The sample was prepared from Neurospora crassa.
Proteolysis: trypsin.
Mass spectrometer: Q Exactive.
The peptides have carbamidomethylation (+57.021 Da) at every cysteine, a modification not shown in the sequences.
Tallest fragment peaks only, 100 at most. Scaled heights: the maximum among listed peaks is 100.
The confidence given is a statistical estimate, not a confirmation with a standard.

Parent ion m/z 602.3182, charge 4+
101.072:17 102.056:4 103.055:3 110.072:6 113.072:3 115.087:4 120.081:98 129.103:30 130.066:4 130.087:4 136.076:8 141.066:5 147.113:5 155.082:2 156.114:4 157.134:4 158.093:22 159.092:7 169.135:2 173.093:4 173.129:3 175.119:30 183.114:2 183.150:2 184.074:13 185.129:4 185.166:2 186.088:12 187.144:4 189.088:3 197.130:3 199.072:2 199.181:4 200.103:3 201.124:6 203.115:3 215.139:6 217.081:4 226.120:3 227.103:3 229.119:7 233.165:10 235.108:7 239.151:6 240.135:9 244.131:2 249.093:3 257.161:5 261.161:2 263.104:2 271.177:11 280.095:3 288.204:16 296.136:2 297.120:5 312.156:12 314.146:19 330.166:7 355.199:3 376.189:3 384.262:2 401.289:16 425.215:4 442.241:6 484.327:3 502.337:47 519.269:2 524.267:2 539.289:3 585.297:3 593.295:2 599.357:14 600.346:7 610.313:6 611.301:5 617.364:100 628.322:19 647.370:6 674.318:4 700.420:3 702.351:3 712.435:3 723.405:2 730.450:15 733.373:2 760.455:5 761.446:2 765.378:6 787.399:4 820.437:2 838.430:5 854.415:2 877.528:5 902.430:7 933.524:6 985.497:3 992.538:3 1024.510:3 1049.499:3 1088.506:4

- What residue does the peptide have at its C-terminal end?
  Arginine (R)

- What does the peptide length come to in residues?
  Peptide length = 20 residues.

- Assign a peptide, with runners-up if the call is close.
  NAQKWPEKM(+15.99)TALDFIDTLIR
Confidence: 99%
Lower-ranked matches: none close

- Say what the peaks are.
  101.072 [imm. Q], 102.056 [imm. E], 120.081 [imm. F], 155.082 [TA-H2O internal], 157.134 [AL-CO internal], 158.093 [a(2)], 159.092 [imm. W], 173.093 [TA internal], 175.119 [y(1)], 185.129 [AL internal], 186.088 [b(2)], 187.144 [TL-CO internal], 189.088 [DT-CO internal], 197.130 [TL-H2O internal], 199.072 [DT-H2O internal], 200.103 [AQ internal], 201.124 [LD-CO internal], 215.139 [TL internal], 217.081 [DT internal], 227.103 [PE internal], 229.119 [LD internal], 233.165 [FI-CO internal], 235.108 [DF-CO internal], 249.093 [M(+15.99)T internal], 257.161 [QK internal], 261.161 [FI internal], 263.104 [DF internal], 271.177 [y(2)-NH3], 288.204 [y(2)], 296.136 [b(3)-H2O], 297.120 [b(3)-NH3], 312.156 [IDT-H2O internal], 314.146 [b(3)], 330.166 [IDT internal], 355.199 [PEK internal], 376.189 [LDF internal], 384.262 [y(3)-NH3], 401.289 [y(3)], 425.215 [b(4)-NH3], 442.241 [b(4)], 484.327 [y(4)-H2O], 502.337 [y(4)], 599.357 [y(5)-H2O], 610.313 [b(5)-H2O], 611.301 [b(5)-NH3], 617.364 [y(5)], 628.322 [b(5)], 674.318 [PEKM(+15.99)TA internal], 712.435 [y(6)-H2O], 730.450 [y(6)], 765.378 [b(13)(2+)], 854.415 [b(7)], 992.538 [y(8)]

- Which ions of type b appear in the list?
  b2, b3, b4, b5, b7 and b13.

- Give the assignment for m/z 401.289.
  The peak at m/z 401.289 is assigned to y(3), which represents the last 3 residues (LIR), charge 1+.